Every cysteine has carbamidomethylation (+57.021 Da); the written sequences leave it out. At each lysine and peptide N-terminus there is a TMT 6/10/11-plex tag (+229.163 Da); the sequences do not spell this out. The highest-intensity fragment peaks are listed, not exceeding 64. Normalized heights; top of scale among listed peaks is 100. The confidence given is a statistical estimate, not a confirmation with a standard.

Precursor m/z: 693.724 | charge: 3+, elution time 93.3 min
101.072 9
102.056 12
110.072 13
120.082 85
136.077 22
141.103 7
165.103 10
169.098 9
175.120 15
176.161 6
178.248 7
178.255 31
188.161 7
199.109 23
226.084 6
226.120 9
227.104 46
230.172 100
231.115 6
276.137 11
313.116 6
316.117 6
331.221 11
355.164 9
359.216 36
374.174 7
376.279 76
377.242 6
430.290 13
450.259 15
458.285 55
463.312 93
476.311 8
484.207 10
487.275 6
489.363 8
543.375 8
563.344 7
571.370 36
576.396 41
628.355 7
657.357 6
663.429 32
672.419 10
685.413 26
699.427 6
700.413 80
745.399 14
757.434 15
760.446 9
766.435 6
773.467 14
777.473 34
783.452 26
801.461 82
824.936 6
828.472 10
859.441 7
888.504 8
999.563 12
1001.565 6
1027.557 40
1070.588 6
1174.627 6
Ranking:
1. EVLETPEFQNSLSK (99%)
Modifications: only the fixed ones | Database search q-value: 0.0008 | Source protein: Cell divisionFtsK/SpoIIIE (Dhaf_3131, B8G093) | Observed mass: 2078.150 Da | Stretches of unproven order: P6-E7
Peak labels: tag ion = 230.172; y2 = 463.312; immonium F = 120.082; b5 = 801.461; b4 = 700.413; y1 = 376.279; b2 = 458.285; int PE = 227.104; y3 = 576.396; b7 = 1027.557; b1 = 359.216; b3 = 571.370; y5 = 777.473; y4 = 663.429; b5-H2O = 783.452; int TP = 199.109; a5 = 773.467; a2 = 430.290; a7 = 999.563; immonium E = 102.056; a1 = 331.221; int FQ = 276.137; a4 = 672.419; immonium Q = 101.072; y5-NH3 = 760.446; a3 = 543.375; y6-NH3 = 888.504; int PEF = 374.174; b8 = 1174.627

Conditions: The sample analysed here came from Desulfitobacterium hafniense DCB-2. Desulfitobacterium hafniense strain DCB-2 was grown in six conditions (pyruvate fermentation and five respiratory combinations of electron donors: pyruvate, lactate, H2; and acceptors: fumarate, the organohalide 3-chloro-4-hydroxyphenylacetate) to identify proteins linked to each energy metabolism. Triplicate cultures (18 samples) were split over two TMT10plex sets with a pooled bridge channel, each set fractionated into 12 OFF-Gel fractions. The sample: strain: DCB-2; material: cells; extract: OFF-Gel peptide fraction; fraction: 01. Digestion protease: trypsin. MS/MS on Orbitrap Fusion Lumos, fragmentation by HCD.